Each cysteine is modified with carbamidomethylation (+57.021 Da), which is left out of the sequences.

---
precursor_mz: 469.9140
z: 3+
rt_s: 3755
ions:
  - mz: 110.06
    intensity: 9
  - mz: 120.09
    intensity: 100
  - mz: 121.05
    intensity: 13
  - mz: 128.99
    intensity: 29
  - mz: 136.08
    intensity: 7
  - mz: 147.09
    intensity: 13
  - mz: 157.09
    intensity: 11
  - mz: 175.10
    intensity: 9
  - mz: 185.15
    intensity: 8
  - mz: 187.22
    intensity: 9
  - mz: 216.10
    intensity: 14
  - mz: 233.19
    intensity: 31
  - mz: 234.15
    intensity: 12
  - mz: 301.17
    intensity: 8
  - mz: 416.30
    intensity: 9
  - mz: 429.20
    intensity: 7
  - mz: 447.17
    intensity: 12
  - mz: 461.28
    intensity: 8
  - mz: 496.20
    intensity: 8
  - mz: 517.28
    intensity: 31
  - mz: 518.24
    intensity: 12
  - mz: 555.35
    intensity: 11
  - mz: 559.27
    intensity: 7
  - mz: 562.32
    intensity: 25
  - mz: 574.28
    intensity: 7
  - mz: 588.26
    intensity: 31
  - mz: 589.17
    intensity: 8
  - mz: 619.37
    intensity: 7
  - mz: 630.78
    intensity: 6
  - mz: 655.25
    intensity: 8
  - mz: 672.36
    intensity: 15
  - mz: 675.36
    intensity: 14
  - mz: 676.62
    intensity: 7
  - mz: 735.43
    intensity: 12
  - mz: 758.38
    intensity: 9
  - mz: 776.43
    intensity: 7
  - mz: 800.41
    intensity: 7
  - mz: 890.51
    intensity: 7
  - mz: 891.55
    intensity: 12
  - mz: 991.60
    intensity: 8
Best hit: FLGVTNTIDYHK, 99%
Formula: C65H98N16O19 | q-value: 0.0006
Ion assignments: 147.09: y1+ | 447.17: y3+ | 562.32: y4+ | 675.36: y5+ | 776.43: y6+ | 890.51: y7+ | 991.60: y8+ | 496.20: y8++ | 574.28: y10++ | 630.78: y11++ | 128.99: y1-H2O+ | 429.20: y3-H2O+ | 758.38: y6-H2O+ | 301.17: b3-NH3+ | 233.19: a2+ | 110.06: imm H | 120.09: imm F | 136.08: imm Y

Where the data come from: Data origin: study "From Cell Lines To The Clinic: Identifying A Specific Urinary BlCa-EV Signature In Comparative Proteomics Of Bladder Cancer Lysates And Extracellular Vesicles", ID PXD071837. The sample is from Homo sapiens. Enzyme: trypsin. Instrument: Orbitrap Eclipse, HCD. Expect fragment mass errors of up to 0.5 m/z.